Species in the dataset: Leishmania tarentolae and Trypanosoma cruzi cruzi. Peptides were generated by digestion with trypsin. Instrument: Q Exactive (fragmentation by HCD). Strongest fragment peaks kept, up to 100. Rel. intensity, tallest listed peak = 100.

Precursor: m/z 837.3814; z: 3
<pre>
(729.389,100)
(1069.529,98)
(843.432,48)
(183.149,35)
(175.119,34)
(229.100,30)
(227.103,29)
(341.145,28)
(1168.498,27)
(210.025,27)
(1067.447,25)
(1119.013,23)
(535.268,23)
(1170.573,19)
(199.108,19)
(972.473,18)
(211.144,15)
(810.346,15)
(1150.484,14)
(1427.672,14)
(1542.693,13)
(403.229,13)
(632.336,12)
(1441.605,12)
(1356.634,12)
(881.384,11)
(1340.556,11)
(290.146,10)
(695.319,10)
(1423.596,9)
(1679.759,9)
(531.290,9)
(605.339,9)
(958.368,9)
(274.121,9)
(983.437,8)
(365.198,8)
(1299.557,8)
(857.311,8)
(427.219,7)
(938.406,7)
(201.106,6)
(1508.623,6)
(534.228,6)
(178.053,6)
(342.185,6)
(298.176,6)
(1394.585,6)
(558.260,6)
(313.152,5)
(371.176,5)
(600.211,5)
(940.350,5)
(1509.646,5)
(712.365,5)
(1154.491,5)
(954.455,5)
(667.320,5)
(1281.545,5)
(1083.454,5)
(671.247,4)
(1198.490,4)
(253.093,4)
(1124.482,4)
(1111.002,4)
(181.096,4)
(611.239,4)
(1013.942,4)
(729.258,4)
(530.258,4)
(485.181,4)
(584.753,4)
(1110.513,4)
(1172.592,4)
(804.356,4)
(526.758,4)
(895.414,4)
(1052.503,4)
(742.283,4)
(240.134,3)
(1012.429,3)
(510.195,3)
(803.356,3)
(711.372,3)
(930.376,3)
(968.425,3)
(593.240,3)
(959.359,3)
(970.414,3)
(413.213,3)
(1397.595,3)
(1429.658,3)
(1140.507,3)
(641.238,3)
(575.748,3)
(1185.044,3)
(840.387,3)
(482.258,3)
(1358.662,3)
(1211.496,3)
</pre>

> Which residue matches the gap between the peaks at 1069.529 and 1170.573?
Observed difference: 101.044. Matching residue: threonine (T). Residue mass: 101.048.

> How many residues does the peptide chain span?
Number of residues: 23.

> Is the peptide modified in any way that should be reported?
Negative.

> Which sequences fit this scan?
AAMPISEMHDAGETPENPTQLDR (confident)

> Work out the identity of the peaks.
y1+ at 175.12, internal-TP-H2O at 181.10, internal-PI-CO at 183.15, internal-TP at 199.11, internal-MP-CO at 201.11, internal-PI at 211.14, internal-PE at 227.10, internal-MP at 229.10, internal-HD at 253.09, b3+ at 274.12, y2+ at 290.15, internal-PIS at 298.18, internal-NPT at 313.15, internal-PEN at 341.15, internal-MPI at 342.19, y6++ at 365.20, b4+ at 371.18, y3+ at 403.23, y7-H2O++ at 413.21, internal-PISE at 427.22, internal-SEMH at 485.18, y9-NH3++ at 526.76, y4+ at 531.29, y9++ at 535.27, internal-PISEM at 558.26, y5+ at 632.34, internal-PISEMH at 695.32, y6-H2O+ at 711.37, y6-NH3+ at 712.37, y6+ at 729.39, y15++ at 840.39, y7+ at 843.43, y8-H2O+ at 954.46, b9+ at 968.43, y17++ at 970.41, y8+ at 972.47, y18++ at 1013.94, y9-NH3+ at 1052.50, y9+ at 1069.53, b10+ at 1083.45, y20-NH3++ at 1110.51, b21++ at 1111.00, y20++ at 1119.01, b11+ at 1154.49, b22++ at 1168.50, y10+ at 1170.57, b13+ at 1340.56, y12+ at 1356.63, b14-H2O+ at 1423.60, y13+ at 1427.67, b14+ at 1441.61, y14+ at 1542.69, y15+ at 1679.76

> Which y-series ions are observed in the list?
y1, y2, y3, y4, y5, y6, y7, y8, y9, y10, y12, y13, y14, y15, y17, y18 and y20.

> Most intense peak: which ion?
The peak at m/z 729.389 is y6+: the last 6 residues (PTQLDR), charge 1+.